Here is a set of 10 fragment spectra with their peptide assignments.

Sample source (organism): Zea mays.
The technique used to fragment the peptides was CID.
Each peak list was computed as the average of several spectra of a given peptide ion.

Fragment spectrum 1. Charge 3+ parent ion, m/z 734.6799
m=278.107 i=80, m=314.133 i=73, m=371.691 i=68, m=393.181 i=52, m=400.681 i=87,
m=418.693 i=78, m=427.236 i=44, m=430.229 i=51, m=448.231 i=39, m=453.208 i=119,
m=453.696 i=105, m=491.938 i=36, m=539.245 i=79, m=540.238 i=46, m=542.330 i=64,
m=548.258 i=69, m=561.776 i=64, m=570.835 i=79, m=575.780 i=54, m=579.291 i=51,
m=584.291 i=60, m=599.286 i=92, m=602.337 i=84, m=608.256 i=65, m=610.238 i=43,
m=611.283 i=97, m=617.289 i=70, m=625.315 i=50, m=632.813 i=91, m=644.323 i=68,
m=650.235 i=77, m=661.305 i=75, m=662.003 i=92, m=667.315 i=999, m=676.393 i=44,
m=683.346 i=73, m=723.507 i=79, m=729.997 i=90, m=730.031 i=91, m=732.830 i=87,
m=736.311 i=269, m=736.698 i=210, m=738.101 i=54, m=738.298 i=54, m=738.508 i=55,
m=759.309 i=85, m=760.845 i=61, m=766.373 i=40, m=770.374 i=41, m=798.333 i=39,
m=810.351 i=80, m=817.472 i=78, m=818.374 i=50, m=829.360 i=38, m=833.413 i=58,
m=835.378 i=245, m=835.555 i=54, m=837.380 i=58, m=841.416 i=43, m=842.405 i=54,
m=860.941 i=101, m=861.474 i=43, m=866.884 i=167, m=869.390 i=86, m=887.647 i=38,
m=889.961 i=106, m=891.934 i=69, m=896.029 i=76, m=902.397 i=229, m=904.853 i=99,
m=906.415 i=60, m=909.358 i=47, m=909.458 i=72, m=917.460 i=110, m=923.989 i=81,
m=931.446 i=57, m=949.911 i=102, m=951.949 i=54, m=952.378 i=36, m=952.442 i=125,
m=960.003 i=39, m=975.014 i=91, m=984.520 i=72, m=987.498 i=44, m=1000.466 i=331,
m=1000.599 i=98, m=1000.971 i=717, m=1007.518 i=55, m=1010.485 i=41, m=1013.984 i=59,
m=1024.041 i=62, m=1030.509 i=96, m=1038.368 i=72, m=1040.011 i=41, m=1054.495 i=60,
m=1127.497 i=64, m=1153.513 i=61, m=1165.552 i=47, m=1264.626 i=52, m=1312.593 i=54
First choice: AMPVAPDAHSFATAVQC[+57.0215]LC[+57.0215]R
How sure: firm, 99%
Matched peaks: 667.315 [y18+++] | 1000.971 [y18++ M+1] | 1000.466 [y18++] | 736.311 [y5] | 835.378 [y6] | 902.397 [y16++] | 866.884 [y15++] | 608.256 [y4] | 760.845 [y13++] | 906.415 [y7] | 951.949 [y17++] | 1312.593 [y11] | 448.231 [y3]

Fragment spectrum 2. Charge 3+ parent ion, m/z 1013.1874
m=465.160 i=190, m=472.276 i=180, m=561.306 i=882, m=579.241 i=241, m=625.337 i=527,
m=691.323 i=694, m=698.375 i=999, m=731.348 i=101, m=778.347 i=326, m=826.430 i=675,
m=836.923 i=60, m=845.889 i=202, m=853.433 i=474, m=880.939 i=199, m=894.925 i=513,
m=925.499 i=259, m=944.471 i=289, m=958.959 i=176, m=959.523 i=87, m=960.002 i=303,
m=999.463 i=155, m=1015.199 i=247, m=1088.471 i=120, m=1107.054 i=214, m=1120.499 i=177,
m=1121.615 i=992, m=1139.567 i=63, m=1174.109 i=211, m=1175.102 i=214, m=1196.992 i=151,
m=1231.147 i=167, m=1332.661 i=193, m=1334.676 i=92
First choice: DEYGLISNEVLVENNVQPVVQPEPSIR
How sure: good, 90%
Matched peaks: 698.375 [y6] | 1121.615 [y10] | 561.306 [y10++] | 691.323 [b6] | 826.430 [y7] | 625.337 [y11++] | 853.433 [y15++] | 778.347 [b7] | 925.499 [y8] | 1174.109 [y21++] | 1332.661 [b12] | 465.160 [b4] | 472.276 [y4] | 1120.499 [b10] | 959.523 [y17++]

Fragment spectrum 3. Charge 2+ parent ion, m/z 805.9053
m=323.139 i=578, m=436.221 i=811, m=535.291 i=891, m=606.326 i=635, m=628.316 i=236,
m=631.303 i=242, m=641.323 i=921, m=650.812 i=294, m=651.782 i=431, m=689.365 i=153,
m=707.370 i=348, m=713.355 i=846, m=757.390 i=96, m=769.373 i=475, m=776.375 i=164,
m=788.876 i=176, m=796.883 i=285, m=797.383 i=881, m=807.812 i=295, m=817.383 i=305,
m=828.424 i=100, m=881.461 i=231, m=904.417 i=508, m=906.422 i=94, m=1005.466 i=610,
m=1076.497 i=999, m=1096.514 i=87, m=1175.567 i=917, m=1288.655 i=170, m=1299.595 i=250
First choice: ANHLVATSWDNQVR
How sure: firm, 99%
Matched peaks: 1076.497 [y9] | 1175.567 [y10] | 535.291 [b5] | 797.383 [precursor-NH3++] | 713.355 [y12++] | 436.221 [b4] | 606.326 [b6] | 1005.466 [y8] | 323.139 [b3] | 904.417 [y7] | 707.370 [b7] | 817.383 [y6] | 796.883 [precursor-H2O++] | 631.303 [y5] | 1288.655 [y11] | 689.365 [b7-H2O]

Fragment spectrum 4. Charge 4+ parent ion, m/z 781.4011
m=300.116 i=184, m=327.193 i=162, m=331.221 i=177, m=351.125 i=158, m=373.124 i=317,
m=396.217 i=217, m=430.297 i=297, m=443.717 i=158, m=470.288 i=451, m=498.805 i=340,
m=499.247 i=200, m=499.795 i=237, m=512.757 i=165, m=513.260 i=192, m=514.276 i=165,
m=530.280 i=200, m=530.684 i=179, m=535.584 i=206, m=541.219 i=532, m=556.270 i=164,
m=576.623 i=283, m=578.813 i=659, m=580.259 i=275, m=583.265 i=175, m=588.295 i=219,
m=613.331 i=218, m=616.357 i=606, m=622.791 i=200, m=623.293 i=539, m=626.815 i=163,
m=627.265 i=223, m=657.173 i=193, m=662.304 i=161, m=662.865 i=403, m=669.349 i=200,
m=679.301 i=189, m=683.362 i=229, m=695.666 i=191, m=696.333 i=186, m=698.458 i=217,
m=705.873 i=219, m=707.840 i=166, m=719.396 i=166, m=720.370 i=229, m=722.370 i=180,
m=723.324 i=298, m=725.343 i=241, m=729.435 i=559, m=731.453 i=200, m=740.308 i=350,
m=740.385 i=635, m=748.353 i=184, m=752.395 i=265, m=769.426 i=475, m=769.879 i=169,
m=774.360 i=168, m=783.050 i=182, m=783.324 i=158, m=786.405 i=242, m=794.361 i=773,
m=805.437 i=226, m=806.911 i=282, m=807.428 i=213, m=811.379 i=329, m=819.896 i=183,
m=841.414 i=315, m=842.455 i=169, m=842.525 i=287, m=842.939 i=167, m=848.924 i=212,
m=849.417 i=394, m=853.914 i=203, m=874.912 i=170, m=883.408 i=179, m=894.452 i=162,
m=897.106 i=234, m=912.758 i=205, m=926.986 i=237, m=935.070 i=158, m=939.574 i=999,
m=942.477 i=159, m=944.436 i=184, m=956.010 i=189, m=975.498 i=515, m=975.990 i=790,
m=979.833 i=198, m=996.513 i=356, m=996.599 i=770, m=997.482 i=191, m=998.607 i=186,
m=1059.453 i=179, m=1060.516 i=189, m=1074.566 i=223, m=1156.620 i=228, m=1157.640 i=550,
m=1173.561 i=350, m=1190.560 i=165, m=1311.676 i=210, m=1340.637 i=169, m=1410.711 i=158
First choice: ASSPVAQVTFANPGVQEDPAC[+57.0215]GPLLDAVAIK
How sure: firm, 99%
Matched peaks: 939.574 [y9] | 975.990 [y19++ M+1] | 996.599 [y10] | 578.813 [y11++] | 740.385 [b8] | 616.357 [y6] | 729.435 [y7] | 623.293 [b7-H2O] | 975.498 [y19++] | 470.288 [y9++] | 662.865 [y13++] | 849.417 [y16++ M+1] | 1173.561 [b12] | 498.805 [y10++] | 373.124 [internal QED] | 841.414 [b9] | 430.297 [y4] | 842.525 [y8] | 926.986 [y18++] | 720.370 [y14++] | 1156.620 [y11] | 396.217 [internal PVAQ] | 848.924 [y16++] | 513.260 [b6] | 722.370 [b8-H2O] | 331.221 [y3]

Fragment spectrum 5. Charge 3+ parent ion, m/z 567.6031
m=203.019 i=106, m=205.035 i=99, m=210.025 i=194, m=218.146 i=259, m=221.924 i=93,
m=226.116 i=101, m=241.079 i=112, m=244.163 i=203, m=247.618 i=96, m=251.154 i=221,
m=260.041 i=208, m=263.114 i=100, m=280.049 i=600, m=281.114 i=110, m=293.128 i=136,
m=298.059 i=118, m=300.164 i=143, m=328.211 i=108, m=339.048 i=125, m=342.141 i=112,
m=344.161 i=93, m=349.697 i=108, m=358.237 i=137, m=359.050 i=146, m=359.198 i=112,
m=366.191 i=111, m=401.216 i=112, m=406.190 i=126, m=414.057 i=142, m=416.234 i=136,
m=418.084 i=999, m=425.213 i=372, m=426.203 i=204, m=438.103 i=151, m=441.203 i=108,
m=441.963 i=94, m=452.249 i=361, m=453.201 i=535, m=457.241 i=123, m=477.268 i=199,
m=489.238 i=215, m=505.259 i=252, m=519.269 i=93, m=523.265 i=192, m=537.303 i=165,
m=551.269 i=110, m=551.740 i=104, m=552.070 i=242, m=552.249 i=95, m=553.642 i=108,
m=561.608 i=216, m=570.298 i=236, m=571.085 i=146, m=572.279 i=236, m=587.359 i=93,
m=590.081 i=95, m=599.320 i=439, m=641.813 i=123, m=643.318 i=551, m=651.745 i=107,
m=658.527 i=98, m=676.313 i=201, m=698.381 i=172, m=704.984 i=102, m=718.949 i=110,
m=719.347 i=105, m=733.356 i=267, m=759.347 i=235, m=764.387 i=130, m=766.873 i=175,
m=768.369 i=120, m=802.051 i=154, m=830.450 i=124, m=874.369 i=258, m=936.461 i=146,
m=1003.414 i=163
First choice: ALRGMDDDEVFAYAK
How sure: good, 90%
Matched peaks: 599.320 [y5] | 452.249 [y4] | 218.146 [y2] | 874.369 [b8] | 759.347 [b7] | 561.608 [precursor-H2O+++] | 698.381 [y6] | 1003.414 [b9] | 300.164 [y5++] | 349.697 [y6++] | 551.740 [b10++] | 552.249 [b10++ M+1]

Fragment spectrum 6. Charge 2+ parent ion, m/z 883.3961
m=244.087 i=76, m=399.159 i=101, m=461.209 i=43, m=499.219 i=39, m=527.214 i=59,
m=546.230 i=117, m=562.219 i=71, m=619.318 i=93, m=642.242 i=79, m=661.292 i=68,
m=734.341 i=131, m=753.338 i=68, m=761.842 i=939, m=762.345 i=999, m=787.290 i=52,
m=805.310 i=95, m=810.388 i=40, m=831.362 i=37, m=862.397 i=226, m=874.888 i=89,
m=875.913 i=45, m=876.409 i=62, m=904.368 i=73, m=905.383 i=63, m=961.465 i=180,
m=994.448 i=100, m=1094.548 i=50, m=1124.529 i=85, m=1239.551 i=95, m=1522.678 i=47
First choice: DQPWDYVQDGGQVMK
How sure: firm, 99%
Matched peaks: 762.345 [y13++ M+1] | 761.842 [y13++] | 862.397 [y8] | 961.465 [y9] | 734.341 [y7] | 399.159 [internal PWD] | 1239.551 [y11] | 805.310 [b6] | 619.318 [y6] | 1124.529 [y10] | 642.242 [b5] | 244.087 [b2] | 904.368 [b7] | 562.219 [internal PWDY] | 661.292 [internal PWDYV] | 753.338 [y13-NH3++] | 905.383 [b7 M+1] | 527.214 [b4] | 787.290 [b6-H2O] | 1522.678 [y13] | 499.219 [a4]

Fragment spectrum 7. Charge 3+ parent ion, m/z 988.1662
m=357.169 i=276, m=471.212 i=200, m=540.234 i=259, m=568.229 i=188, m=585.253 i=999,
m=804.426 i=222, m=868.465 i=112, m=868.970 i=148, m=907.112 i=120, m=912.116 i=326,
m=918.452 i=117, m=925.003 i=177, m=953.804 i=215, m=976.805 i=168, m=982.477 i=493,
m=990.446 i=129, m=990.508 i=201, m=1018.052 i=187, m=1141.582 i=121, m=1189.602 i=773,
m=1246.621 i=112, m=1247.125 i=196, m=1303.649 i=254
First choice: DLQNNPDMWLQVVHILQNSQNLNTK
How sure: good, 90%
Matched peaks: 585.253 [b5] | 1189.602 [y20++] | 982.477 [precursor-NH3+++] | 912.116 [y23+++] | 357.169 [b3] | 1303.649 [y22++] | 471.212 [b4] | 1247.125 [y21++ M+1] | 568.229 [b5-NH3] | 1018.052 [y17++] | 925.003 [y16++] | 868.970 [y15++ M+1] | 1141.582 [y10-H2O] | 918.452 [y8] | 1246.621 [y21++] | 868.465 [y15++]

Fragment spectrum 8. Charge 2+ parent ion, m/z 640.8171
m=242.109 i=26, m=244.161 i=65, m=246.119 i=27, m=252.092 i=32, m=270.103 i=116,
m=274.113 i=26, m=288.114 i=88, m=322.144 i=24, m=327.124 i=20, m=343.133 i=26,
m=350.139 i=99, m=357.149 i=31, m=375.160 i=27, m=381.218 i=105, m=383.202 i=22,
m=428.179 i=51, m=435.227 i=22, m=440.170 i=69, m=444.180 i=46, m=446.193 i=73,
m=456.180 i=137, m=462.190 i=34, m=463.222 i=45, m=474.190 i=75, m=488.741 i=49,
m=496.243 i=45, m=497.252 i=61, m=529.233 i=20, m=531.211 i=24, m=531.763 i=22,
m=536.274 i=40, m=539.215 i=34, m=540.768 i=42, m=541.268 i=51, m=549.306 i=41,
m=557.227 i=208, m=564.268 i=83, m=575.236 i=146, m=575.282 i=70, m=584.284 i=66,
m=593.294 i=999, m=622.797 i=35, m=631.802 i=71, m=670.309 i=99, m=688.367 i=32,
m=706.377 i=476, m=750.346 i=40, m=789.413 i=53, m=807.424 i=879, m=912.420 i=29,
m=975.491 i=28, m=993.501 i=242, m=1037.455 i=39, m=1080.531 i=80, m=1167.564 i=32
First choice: [+42.0106]-ASSWTLPDHPK
How sure: firm, 99%
Matched peaks: 593.294 [y5] | 807.424 [y7] | 706.377 [y6] | 993.501 [y8] | 557.227 [b5-H2O] | 575.236 [b5] | 456.180 [b4-H2O] | 270.103 [b3-H2O] | 381.218 [y3] | 670.309 [b6-H2O] | 350.139 [internal PDH] | 288.114 [b3] | 1080.531 [y9] | 474.190 [b4] | 446.193 [a4] | 631.802 [precursor-H2O++] | 575.282 [y5-H2O] | 584.284 [y10++] | 244.161 [y2] | 497.252 [y8++] | 789.413 [y7-H2O] | 541.268 [y9++ M+1] | 488.741 [y8-NH3++] | 463.222 [internal LPDH] | 496.243 [y4] | 540.768 [y9++] | 1037.455 [b9] | 462.190 [internal SSWT] | 688.367 [y6-H2O] | 1167.564 [y10] | 357.149 [internal SWT-H2O] | 975.491 [y8-H2O] | 246.119 [internal SW-CO] | 375.160 [internal SWT] | 274.113 [internal SW] | 531.763 [y9-H2O++]

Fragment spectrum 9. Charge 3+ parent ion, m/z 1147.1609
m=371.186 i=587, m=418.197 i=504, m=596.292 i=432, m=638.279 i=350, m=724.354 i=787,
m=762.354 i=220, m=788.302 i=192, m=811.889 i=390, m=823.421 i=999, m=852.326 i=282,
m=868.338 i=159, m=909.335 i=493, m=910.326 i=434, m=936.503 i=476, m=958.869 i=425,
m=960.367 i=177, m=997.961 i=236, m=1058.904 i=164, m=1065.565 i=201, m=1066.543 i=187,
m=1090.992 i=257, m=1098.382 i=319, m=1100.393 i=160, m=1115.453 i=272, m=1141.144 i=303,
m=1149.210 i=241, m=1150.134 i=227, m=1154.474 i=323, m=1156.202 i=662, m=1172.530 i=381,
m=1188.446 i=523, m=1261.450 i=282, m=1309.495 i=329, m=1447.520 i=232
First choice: AIADPQGAVLEEEAEVDQQGQYDDDDGYEGGR
How sure: good, 90%
Matched peaks: 823.421 [b9] | 724.354 [b8] | 371.186 [b4] | 418.197 [y4] | 909.335 [y16++] | 936.503 [b10] | 596.292 [b6] | 958.869 [y17++] | 638.279 [y6] | 1098.382 [y10] | 1141.144 [precursor-H2O+++] | 1261.450 [y11] | 1065.565 [b11] | 1058.904 [y19++] | 868.338 [y8]

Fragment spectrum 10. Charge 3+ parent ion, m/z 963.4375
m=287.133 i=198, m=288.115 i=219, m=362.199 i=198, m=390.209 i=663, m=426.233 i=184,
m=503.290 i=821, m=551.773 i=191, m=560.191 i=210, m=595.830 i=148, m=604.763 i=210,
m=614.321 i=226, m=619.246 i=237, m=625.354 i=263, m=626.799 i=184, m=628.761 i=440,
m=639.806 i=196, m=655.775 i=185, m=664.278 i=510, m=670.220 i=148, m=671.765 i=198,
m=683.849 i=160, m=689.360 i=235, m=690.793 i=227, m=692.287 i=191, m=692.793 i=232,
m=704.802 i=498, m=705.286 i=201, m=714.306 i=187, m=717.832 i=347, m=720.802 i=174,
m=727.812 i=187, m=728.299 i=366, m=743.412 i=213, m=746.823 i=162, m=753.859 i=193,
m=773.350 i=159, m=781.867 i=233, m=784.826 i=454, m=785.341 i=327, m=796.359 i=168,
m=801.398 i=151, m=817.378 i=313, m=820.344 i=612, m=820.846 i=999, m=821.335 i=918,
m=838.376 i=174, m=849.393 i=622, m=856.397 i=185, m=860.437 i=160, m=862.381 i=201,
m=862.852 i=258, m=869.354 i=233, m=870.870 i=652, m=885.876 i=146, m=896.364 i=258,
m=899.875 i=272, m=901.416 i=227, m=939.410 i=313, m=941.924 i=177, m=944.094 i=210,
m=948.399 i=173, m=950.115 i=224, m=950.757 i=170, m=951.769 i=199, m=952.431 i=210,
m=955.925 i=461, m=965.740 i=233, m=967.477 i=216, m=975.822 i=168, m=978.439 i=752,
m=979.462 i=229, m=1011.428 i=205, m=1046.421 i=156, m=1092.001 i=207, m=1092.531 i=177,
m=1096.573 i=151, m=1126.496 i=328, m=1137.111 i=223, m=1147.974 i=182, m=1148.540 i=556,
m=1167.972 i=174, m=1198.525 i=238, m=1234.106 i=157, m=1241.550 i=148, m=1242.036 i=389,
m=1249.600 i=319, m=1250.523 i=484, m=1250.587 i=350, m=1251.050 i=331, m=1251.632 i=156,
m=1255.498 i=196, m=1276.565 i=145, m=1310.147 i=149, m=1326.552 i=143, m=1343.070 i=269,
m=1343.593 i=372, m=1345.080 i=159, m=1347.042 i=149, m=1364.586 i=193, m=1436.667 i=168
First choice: AIHVGDDETADMAGANATGLEC[+57.0215]WLWGK
How sure: firm, 99%
Matched peaks: 820.846 [b17++ M+1] | 821.335 [b17++ M+2] | 503.290 [y4] | 978.439 [y7] | 390.209 [y3] | 870.870 [b18++] | 849.393 [y6] | 820.344 [b17++] | 1148.540 [y9] | 955.925 [b20++] | 784.826 [b16++] | 1343.593 [y25-H2O++] | 1250.587 [y10 M+1] | 717.832 [y12++] | 1249.600 [y10] | 817.378 [y15++] | 1343.070 [b25++] | 619.246 [b12-H2O++] | 689.360 [y5] | 781.867 [y14++] | 692.793 [b14++ M+1] | 288.115 [internal TAD] | 1011.428 [b21-H2O++] | 287.133 [internal NAT] | 1255.498 [b12] | 692.287 [b14++] | 727.812 [b15++] | 773.350 [y14-NH3++] | 1326.552 [b13]